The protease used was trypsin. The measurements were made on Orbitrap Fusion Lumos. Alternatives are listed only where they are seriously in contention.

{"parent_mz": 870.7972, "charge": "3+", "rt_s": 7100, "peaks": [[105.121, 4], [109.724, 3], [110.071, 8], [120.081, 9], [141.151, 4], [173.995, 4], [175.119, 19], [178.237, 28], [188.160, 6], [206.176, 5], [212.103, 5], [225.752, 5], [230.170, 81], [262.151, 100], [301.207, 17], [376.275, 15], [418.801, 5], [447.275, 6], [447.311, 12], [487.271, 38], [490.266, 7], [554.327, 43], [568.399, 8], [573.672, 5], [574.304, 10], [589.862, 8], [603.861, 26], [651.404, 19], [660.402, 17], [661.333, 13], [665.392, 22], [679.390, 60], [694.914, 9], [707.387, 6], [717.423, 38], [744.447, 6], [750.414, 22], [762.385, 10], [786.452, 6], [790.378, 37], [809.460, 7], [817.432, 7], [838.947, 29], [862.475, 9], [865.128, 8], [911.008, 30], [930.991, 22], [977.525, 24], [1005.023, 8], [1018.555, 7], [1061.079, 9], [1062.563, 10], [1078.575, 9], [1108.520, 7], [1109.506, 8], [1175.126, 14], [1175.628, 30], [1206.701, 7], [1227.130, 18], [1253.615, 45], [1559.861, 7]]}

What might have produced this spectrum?
[TMT6plex]-AADSSEPLK[TMT6plex]PYQDFIIDSR
Est. probability: 99%
Close rivals: none

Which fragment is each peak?
120.081 = imm F, 175.119 = y1, 230.170 = whole tag, 262.151 = y2, 301.207 = b1, 487.271 = b3, 490.266 = y4, 568.399 = int PLK[TMT6plex], 574.304 = b4, 661.333 = b5, 679.390 = b9++, 750.414 = y6, 762.385 = a6, 790.378 = b6, 862.475 = y12++, 865.128 = p-NH3+++, 911.008 = y13++, 930.991 = b13++, 1062.563 = y16++, 1175.126 = b17++, 1175.628 = b17++ 13C, 1253.615 = y10

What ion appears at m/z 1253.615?
The annotation at m/z 1253.615 is y10, which stands for the last 10 residues (PYQDFIIDSR), charge 1+.

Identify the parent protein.
tRNA nucleotidyl transferase 1 (TRNT1, A0ABI7W1L8), residues 336 to 354.